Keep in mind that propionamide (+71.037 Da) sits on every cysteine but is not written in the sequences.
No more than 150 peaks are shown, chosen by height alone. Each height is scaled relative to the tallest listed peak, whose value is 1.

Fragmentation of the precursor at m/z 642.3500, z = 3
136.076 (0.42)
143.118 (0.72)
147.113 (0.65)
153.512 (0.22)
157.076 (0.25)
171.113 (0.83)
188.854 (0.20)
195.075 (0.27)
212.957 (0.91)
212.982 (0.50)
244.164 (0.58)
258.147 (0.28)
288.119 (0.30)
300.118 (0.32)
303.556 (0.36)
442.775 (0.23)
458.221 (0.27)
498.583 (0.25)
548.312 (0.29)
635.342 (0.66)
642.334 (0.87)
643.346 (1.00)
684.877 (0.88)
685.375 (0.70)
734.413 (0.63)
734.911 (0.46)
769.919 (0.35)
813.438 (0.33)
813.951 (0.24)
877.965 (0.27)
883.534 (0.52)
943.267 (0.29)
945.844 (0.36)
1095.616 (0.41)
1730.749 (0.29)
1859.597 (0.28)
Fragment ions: y13++ (684.877); b2 (171.113); a2 (143.118); y13++ M+1 (685.375); y12++ (635.342); y1 (147.113); y14++ (734.413); y8 (883.534); y14++ M+1 (734.911); y10 (1095.616); y15++ (769.919); y16++ (813.438); int(SPD) (300.118); int(AES) (288.119); y10++ (548.312); int(SAV) (258.147); b5 (458.221); y17++ (877.965)
Suggested sequence: VAESAVVSSPDPVRGEVVK
Chance of being right: 99%
Modifications: none; Elemental formula: C83H141N23O29; Monoisotopic mass: 1924.0266 Da; Error: +0.8 ppm; Share of listed intensity explained: 54%; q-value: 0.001; Protein: Acyl-coenzyme A synthetase ACSM1, mitochondrial (ACSM1, Q9BEA2); Position in protein: 494-512; Taxon: Bos taurus; Measured neutral mass: 1924.028 Da

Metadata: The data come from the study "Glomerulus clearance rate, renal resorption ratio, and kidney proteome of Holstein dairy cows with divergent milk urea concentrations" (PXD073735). Taxonomy: Bos taurus. Sample details: strain: German Holstein; material: kidney cortex and medulla; medium: total mixed ration, 15% crude protein. Digestion was done with trypsin. MS/MS acquired on Q Exactive HF.